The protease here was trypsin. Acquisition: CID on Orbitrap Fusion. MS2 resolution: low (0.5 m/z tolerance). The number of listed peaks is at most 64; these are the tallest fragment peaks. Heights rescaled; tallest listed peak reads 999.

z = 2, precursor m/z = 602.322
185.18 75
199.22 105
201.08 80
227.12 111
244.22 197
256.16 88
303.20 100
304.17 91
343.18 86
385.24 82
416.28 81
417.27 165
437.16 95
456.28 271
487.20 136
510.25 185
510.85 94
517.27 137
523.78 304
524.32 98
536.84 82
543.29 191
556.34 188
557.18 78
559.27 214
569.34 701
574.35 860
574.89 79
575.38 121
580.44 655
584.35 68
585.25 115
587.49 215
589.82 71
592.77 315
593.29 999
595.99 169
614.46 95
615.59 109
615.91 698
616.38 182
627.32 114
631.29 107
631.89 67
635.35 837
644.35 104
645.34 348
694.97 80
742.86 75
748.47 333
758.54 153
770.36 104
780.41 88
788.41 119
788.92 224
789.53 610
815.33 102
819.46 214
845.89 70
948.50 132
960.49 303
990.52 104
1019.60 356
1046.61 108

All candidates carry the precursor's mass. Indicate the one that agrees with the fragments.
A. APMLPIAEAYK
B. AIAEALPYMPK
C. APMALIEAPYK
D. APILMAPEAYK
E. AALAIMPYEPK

Choice B (AIAEALPYMPK).

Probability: 99%
Ion assignments: 185.18 -> b2 | 227.12 -> y2-NH3 | 244.22 -> y2 | 256.16 -> b3 | 385.24 -> b4 | 456.28 -> b5 | 510.25 -> y9^2 | 569.34 -> b6 | 593.29 -> parent-H2O^2 | 635.35 -> y5 | 748.47 -> y6 | 819.46 -> y7 | 948.50 -> y8 | 960.49 -> b9 | 1019.60 -> y9